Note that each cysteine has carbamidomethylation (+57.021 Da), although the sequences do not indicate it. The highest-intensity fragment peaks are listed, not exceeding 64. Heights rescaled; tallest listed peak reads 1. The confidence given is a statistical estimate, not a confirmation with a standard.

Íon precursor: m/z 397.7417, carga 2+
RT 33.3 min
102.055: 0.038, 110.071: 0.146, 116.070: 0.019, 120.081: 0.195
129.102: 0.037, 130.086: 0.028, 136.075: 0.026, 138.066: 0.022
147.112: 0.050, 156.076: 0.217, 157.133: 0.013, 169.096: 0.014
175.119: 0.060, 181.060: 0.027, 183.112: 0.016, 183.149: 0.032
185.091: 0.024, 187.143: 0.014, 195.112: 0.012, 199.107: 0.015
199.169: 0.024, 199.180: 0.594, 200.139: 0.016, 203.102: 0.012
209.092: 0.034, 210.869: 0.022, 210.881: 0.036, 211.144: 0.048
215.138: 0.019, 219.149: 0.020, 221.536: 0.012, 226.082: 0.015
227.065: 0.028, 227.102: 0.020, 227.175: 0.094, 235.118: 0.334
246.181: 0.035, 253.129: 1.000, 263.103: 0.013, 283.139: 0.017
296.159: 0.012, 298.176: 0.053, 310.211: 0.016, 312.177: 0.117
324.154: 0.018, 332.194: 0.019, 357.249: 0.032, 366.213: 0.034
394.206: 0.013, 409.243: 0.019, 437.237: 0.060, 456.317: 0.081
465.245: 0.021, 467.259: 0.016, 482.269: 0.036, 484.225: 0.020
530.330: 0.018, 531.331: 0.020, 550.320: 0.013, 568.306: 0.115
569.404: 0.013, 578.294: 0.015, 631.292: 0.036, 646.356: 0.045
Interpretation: LITTIPH
Probability: 98%
Elemental formula: C37H63N9O10
Mass error: -1.2 ppm
Share of listed intensity explained: 65%
Order not shown by the fragments: none
Marked peaks: Imm-H = 110.07; y1-H2O = 138.07; y1 = 156.08; IP-CO internal = 183.15; TT-H2O internal = 185.09; IT-CO internal = 187.14; a2 = 199.18; TT internal = 203.10; IP internal = 211.14; IT internal = 215.14; b2 = 227.18; y2-H2O = 235.12; y2 = 253.13; b3-H2O = 310.21; y6-H2O++ = 332.19; y3 = 366.21; y4 = 467.26; y5 = 568.31

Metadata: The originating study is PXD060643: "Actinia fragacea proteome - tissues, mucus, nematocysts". Sample species: Actinia fragacea. Experimental condition: extract: SDT buffer protein extract, trypsin digest. enzyme=trypsin. For these measurements the instrument was Q Exactive HF and fragmentation was done by HCD.